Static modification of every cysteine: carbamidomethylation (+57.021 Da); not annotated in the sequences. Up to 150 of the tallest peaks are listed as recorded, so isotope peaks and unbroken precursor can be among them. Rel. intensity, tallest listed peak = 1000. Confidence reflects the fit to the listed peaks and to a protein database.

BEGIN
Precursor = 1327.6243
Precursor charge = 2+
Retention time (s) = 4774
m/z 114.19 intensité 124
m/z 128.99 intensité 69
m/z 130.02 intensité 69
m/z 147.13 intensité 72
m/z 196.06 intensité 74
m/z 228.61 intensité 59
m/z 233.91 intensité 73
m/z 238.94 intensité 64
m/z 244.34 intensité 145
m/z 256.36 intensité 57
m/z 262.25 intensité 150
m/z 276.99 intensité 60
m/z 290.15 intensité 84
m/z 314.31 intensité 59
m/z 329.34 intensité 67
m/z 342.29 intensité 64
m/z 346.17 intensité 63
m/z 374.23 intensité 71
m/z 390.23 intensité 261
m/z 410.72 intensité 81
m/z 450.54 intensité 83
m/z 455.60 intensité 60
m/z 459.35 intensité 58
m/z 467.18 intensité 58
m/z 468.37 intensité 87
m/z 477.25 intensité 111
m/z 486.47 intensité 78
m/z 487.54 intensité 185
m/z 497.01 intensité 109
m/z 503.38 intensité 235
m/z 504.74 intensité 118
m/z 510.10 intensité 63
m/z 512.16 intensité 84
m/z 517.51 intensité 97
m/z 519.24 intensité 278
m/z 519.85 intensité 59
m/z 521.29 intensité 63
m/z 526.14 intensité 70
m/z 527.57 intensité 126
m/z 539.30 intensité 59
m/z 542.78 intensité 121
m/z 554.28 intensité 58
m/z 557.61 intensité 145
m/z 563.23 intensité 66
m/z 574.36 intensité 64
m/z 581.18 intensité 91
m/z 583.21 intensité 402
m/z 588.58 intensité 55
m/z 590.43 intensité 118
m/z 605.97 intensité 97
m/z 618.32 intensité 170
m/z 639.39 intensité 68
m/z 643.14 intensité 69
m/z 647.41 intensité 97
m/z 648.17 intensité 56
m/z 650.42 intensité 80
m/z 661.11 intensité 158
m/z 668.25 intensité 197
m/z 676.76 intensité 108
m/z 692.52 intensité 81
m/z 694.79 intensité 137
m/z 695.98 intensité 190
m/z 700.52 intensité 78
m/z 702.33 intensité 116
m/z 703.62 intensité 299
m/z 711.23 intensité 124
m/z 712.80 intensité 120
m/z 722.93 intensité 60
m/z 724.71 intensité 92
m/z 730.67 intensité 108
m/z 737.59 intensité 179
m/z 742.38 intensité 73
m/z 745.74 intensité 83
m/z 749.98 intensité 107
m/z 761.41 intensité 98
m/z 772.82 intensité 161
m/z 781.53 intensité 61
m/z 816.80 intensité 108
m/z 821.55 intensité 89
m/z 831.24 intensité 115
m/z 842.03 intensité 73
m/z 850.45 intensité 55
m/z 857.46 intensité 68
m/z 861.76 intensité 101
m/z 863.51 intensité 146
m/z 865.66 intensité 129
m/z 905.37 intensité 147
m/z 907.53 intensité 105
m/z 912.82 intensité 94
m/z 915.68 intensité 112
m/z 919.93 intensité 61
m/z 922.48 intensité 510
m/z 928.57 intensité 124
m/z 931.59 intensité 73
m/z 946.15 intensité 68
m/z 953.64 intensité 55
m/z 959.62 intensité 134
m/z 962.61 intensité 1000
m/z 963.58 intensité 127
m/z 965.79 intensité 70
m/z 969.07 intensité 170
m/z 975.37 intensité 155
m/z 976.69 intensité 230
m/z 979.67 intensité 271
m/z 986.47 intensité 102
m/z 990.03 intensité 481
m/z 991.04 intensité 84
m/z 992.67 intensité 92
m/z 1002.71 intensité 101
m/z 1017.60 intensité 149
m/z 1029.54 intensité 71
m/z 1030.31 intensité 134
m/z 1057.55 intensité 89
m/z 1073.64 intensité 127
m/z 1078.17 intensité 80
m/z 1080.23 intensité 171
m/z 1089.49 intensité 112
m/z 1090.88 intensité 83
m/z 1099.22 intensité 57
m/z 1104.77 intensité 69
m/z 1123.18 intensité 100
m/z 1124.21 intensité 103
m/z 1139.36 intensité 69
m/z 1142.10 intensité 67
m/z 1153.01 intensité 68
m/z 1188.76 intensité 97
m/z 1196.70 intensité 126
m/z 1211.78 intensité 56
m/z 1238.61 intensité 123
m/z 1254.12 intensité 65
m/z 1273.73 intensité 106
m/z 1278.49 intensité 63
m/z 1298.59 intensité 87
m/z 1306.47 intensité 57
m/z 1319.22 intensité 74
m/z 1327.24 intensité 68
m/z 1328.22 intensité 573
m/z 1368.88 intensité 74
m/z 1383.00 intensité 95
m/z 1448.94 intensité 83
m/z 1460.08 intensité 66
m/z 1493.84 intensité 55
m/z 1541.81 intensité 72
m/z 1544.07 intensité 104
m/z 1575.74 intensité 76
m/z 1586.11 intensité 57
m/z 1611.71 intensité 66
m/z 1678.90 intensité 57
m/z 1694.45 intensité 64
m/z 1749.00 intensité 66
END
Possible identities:
  M[Oxidation]NQEVMNLFNQQAQPQSFDQIK (confident, 99%)
Modified residues: oxidation on M1
Calculated monoisotopic mass: 2653.2265 Da
Mass error: +2.9 ppm
Backbone bonds with an ion: 15 of 21
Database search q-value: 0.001
Source protein: DNA-directed RNA polymerase subunit beta' (rpoC, A9W8N9)
Protein positions: 1-22
Protein's organism: Methylorubrum extorquens
Measured neutral mass: 2653.234 Da
Residues the ladder does not order: M1-N2, F9-Q12, D19-I21
Peak labels: 147.13 is y1 | 262.25 is b2 | 390.23 is b3 | 486.47 is y4-NH3 | 503.38 is y4 | 519.24 is b4 | 590.43 is a5 | 618.32 is b5 | 650.42 is y5 | 737.59 is y6 | 863.51 is b7 | 865.66 is y7 | 953.64 is y16^2+ | 959.62 is b8-NH3 | 962.61 is y8 | 963.58 is y8 iso1 | 976.69 is b8 | 1073.64 is y9-NH3 | 1090.88 is y9 | 1493.84 is b12 | 1678.90 is y14

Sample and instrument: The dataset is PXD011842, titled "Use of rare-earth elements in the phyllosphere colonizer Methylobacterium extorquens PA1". The sample derives from Methylorubrum extorquens PA1. Sample conditions: strain: PA1; material: bacterial cells. The protease here was trypsin. Mass spectrometer Orbitrap Fusion, fragmentation HCD. MS2 resolution: low (0.5 m/z tolerance).